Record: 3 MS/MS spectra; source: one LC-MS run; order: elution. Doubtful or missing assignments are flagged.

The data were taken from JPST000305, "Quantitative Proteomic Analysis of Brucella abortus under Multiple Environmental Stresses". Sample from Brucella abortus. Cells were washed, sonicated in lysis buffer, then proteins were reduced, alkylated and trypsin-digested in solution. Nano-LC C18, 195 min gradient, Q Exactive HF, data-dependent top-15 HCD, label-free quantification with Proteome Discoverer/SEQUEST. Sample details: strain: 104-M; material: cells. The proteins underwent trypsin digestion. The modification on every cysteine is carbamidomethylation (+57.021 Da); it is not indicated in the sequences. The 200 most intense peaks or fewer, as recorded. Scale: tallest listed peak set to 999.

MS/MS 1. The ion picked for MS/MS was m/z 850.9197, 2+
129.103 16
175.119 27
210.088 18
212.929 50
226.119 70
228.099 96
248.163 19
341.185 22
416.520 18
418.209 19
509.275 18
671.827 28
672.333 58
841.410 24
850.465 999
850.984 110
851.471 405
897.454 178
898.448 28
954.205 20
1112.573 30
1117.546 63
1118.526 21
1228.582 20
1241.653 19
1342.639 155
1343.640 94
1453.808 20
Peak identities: 509.28 -> y5; 672.33 -> y6 +Y; 897.45 -> y8 +PQ; 1117.55 -> y10 +GY; 1342.64 -> y12 +PQ; 671.83 -> y12^2+; 129.10 -> y1-18; 1228.58 -> y11-17; 228.10 -> b3-18; 341.19 -> b4-18; 226.12 -> internal-PQ; 1343.64 -> y12 isotope
Interpretation: ASSLPQGYPQYFASGK, fairly high
Share of listed intensity explained: 31%
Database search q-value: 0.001
Protein: Hypothetical glutamate-1-semialdehyde 2,1-aminomutase (BruAb2_1047, Q576L1)

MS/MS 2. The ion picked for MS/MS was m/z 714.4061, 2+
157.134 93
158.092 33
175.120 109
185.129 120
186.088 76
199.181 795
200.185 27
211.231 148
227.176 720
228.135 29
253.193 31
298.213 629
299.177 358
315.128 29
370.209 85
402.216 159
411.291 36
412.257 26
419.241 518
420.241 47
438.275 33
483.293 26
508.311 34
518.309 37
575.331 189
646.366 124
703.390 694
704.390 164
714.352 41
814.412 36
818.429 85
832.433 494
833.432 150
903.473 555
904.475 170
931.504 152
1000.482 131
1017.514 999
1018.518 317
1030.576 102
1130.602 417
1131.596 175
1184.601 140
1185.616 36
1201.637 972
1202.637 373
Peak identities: 175.12 -> y1 +R; 419.24 -> y3 +PF; 518.31 -> y4 +V; 575.33 -> y5 +G; 646.37 -> y6 +A; 703.39 -> y7 +G; 832.43 -> y8 +E; 903.47 -> y9 +A; 1017.51 -> y10 +N; 1130.60 -> y11 +L; 1201.64 -> y12 +A; 227.18 -> b2 +LI; 298.21 -> b3 +A; 158.09 -> y1-17; 402.22 -> y3-17; 1000.48 -> y10-17; 1184.60 -> y12-17; 508.31 -> b5-17; 199.18 -> a2; 157.13 -> internal-IA-28; 185.13 -> internal-IA; 186.09 -> internal-NA; 228.14 -> internal-LN; 315.13 -> internal-NAE; 370.21 -> internal-ALNA; 412.26 -> internal-IALN; 200.19 -> a2 isotope; 420.24 -> y3 isotope; 704.39 -> y7 isotope; 833.43 -> y8 isotope; 904.48 -> y9 isotope; 1018.52 -> y10 isotope; 1131.60 -> y11 isotope; 1202.64 -> y12 isotope
Interpretation: LIALNAEGAGVPFR, high
Share of listed intensity explained: 90%
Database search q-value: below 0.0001
Protein: Phosphoribosylformylglycinamidine synthase subunit PurL (purL, Q57DR8)

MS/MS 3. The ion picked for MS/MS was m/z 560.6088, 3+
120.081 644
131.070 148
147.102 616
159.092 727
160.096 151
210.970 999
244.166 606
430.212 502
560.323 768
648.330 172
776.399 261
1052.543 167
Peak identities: 244.17 -> y2 +PK; 648.33 -> y5 +EQF; 776.40 -> y6 +Q; 120.08 -> immonium F; 159.09 -> immonium W; 160.10 -> immonium W isotope
Interpretation: AAEDLFAWQEQFPK, low